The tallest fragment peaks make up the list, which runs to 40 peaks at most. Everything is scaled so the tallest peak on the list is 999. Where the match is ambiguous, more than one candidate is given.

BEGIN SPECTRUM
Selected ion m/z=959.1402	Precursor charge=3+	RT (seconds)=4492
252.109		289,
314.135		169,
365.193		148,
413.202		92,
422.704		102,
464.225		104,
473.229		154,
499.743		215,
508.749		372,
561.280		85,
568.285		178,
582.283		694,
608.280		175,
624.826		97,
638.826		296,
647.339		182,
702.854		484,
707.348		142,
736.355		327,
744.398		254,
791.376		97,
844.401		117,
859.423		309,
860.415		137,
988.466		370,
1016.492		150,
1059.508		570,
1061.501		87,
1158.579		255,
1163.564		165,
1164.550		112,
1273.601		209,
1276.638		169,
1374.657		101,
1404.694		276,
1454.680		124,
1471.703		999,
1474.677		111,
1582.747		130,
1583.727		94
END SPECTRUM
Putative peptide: [Carbamyl]-AHIQDVHTAFLQPTDVAEDNVNELR
ID confidence: 0.99
Other possibilities: none in contention
Modified residues: carbamylation on the N-terminus | Formula: C123H191N37O43 | Theoretical neutral mass: 2874.3896 Da | Precursor mass error: +3.2 ppm | Share of listed intensity explained: 89% | Cleavages seen: 17 of 24 | Organism: Homo sapiens
Assignments:
  252.109 b2
  314.135 internal PTD
  365.193 b3
  413.202 internal PTDV
  422.704 b7(2+)
  464.225 b8-H2O(2+)
  473.229 b8(2+)
  499.743 b9-H2O(2+)
  508.749 b9(2+)
  582.283 b10(2+)
  608.280 b5
  638.826 b11(2+)
  702.854 b12(2+)
  707.348 b6
  736.355 y13(2+)
  744.398 y6
  791.376 y14-H2O(2+)
  844.401 b7
  859.423 y7
  988.466 y8
  1016.492 b9
  1059.508 y9
  1158.579 y10
  1163.564 b10
  1164.550 b21-NH3(2+)
  1273.601 y11
  1276.638 b11
  1374.657 y12
  1404.694 b12
  1454.680 y13-NH3
  1471.703 y13
  1582.747 y14-NH3

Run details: The biological source of the sample is Homo sapiens. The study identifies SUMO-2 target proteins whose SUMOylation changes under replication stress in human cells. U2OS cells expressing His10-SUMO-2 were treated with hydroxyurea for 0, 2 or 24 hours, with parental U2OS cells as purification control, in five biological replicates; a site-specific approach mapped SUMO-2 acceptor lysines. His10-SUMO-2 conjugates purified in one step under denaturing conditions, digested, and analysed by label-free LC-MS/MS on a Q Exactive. Enzymatic digestion was performed using trypsin. Peptide fragmentation: HCD.